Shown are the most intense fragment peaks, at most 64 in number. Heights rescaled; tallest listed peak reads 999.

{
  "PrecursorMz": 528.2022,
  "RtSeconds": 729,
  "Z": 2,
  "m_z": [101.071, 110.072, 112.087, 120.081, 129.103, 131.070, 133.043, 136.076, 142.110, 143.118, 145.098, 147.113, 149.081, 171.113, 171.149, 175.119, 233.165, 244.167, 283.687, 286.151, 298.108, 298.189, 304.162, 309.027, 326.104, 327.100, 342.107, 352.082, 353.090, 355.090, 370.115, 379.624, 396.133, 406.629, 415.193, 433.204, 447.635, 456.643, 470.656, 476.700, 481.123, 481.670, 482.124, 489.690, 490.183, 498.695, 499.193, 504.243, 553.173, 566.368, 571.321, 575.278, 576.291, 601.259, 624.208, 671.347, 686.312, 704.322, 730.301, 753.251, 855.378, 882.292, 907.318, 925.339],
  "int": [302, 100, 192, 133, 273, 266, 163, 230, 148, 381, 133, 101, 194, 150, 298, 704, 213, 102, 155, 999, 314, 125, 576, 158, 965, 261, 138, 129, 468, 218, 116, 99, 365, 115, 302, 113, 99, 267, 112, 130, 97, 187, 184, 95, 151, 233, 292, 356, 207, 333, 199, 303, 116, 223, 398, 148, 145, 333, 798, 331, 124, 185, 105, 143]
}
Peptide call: no reliable match
Precursor neutral mass: 1054.390 Da

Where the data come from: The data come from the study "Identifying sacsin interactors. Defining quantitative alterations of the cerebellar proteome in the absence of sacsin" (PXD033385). Organisms in this study: Homo sapiens and Mus musculus. Conditions of this sample: strain: SH-SY5Y; material: SH-SY5Y cells differentiated into neurons; genotype: SACS knockout; treatment: anti-sacsin immunoprecipitation; extract: sacsin immunoprecipitation eluate; method: Q Exactive HF. Proteolytic enzyme: trypsin. MS2 fragmentation method: HCD.